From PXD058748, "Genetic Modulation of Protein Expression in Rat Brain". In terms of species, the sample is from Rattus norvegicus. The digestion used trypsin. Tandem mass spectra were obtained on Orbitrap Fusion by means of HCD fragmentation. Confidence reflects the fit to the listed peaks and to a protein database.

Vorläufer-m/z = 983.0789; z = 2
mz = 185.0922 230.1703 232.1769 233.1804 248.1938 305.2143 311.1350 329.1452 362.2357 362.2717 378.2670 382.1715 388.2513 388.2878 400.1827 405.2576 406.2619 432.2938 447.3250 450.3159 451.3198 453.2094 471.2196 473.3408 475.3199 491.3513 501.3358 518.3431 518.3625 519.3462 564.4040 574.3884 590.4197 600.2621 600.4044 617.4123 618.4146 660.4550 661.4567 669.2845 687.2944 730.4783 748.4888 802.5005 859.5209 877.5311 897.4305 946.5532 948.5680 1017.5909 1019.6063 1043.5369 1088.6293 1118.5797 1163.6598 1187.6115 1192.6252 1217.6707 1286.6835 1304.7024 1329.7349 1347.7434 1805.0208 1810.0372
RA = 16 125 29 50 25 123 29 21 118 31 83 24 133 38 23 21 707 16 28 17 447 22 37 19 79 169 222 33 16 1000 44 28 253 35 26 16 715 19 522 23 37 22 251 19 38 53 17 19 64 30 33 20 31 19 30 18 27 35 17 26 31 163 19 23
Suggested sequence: (tmtpro)-TLVPSGSAAESPLK(tmtpro) (99%)
PTMs: a TMTpro tag on the N-terminus and a TMTpro tag on K14 | Calculated monoisotopic mass: 1964.1439 Da | Mass error: -0.4 ppm | Explained intensity: 82% | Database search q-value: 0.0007 | Residues whose order the peaks leave open: P4-S5
Labelled peaks: b_2 at 519.3462, b_3 at 618.4146, b_1 at 406.2619, y_3 at 661.4567, y_1 at 451.3198, a_3 at 590.4197, y_4 at 748.4888, b_2-H2O at 501.3358, a_2 at 491.3513, y_11 at 1347.7434, tag ion at 305.2143, a_1 at 378.2670, y_6 at 948.5680, y_5 at 877.5311, y_2 at 564.4040, b_6 at 859.5209, int(PSGSAA) at 471.2196, b_10 at 1217.6707, y_7 at 1019.6063, b_9 at 1088.6293, y_11-H2O at 1329.7349, y_9 at 1163.6598, b_8 at 1017.5909, b_3-H2O at 600.4044, b_11 at 1304.7024, int(PSGSA) at 400.1827, y_4-H2O at 730.4783, int(PSGS) at 329.1452, b_5 at 802.5005, b_7 at 946.5532, b_11-H2O at 1286.6835, int(PS) at 185.0922